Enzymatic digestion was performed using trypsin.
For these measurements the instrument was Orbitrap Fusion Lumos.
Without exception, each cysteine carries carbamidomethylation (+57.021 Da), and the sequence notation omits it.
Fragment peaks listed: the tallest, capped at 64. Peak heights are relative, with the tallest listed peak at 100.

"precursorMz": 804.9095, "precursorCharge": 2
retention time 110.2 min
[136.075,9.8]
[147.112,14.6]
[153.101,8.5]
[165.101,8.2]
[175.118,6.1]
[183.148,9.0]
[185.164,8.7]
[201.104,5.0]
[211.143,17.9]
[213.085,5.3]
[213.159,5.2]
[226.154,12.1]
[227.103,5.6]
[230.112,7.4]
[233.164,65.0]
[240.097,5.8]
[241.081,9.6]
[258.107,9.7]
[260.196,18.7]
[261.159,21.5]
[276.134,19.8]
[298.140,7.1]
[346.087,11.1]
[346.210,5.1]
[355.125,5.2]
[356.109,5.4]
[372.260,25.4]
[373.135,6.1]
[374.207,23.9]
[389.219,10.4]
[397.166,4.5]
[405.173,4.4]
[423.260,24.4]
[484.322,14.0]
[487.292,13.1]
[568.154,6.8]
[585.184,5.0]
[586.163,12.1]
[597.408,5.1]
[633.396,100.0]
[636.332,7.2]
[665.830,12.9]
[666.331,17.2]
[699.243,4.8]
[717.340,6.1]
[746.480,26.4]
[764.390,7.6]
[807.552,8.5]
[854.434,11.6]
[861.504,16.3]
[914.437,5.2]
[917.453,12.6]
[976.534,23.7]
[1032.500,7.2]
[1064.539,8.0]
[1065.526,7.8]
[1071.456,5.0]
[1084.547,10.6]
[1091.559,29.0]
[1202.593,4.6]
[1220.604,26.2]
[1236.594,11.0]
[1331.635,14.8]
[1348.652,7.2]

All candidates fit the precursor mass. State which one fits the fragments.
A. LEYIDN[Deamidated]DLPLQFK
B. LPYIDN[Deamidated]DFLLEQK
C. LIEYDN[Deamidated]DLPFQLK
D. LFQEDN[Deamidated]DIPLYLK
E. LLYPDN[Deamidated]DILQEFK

D, that is, LFQEDN[Deamidated]DIPLYLK. How many b and y ions does each candidate match? 1 for A, 5 for B, 2 for C, 12 for D and 3 for E.

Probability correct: 0.99
Fragment ions: 147.112 is y1, 260.196 is y2, 423.260 is y3, 633.396 is y5, 746.480 is y6, 861.504 is y7, 976.534 is y8, 1091.559 is y9, 1220.604 is y10, 1348.652 is y11, 261.159 is b2, 389.219 is b3, 1202.593 is y10-H2O, 665.830 is y11-H2O^2+, 233.164 is a2, 183.148 is internal IP-CO, 211.143 is internal IP, 230.112 is internal QE-CO, 240.097 is internal QE-H2O, 258.107 is internal QE, 276.134 is internal FQ, 346.087 is internal DN[Deamidated]D, 355.125 is internal QED-H2O, 373.135 is internal QED, 374.207 is internal PLY, 405.173 is internal FQE, 487.292 is internal IPLY, 136.075 is Y immonium, 666.331 is y11-H2O^2+ isotope